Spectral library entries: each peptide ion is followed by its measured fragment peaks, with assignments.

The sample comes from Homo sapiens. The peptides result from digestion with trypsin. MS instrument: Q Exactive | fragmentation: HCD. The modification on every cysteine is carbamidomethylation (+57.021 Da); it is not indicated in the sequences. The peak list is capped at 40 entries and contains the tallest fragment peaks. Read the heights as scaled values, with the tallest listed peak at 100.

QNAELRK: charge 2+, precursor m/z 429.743
<peaks>
101.071 18 a1
102.055 10 immonium E
110.071 20
129.102 82 y1-H2O
130.086 17 y1-NH3
136.075 13
147.113 27 y1
175.119 10
181.061 14
197.103 10
198.087 15
201.087 5 AE internal
225.098 14 b2-H2O
226.082 30 b2-NH3
243.109 7 b2
246.181 7
252.098 10
269.125 7
288.203 16
297.119 17 b3-NH3
303.213 16 y2
308.692 14 y5^2
348.175 6 b6-NH3^2
356.690 56 b6^2
403.711 6
412.224 29
412.717 19
416.297 48 y3
417.245 6
420.737 100 p-H2O^2
421.230 82 p-NH3^2
425.177 7 b4-H2O
488.282 15
527.329 10 y4-H2O
545.339 37 y4
599.353 5 y5-NH3
616.376 57 y5
713.357 6
730.419 24 y6
741.388 20
</peaks>
Reliability: 0.99

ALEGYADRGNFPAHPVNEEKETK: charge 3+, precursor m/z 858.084
<peaks>
110.071 57 immonium H
129.102 68 y1-H2O
130.086 11 y1-NH3
147.112 25 y1
157.133 20 a2
185.128 15 b2
206.048 30
248.160 27 y2
307.143 24
310.176 51
423.259 15
436.101 54
521.191 23
537.276 18 y9^2
537.766 22
538.289 12
549.185 38
605.805 10 y10^2
693.363 10
736.354 26
740.334 9
750.349 29 b14^2
809.383 10
852.076 26 p-H2O^3
877.421 9 y7
927.455 10
1034.475 15 b19^2
1047.482 9 b10
1073.545 100 y9
1074.531 70
1092.514 58 y19-H2O^2
1098.524 12 b20^2
1130.038 13 y20^2
1154.038 12 b21-H2O^2
1163.049 14 b21^2
1194.555 38 b11
1334.656 11
1350.561 14
1362.641 60 b13
1499.697 28 b14
</peaks>
Reliability: 0.99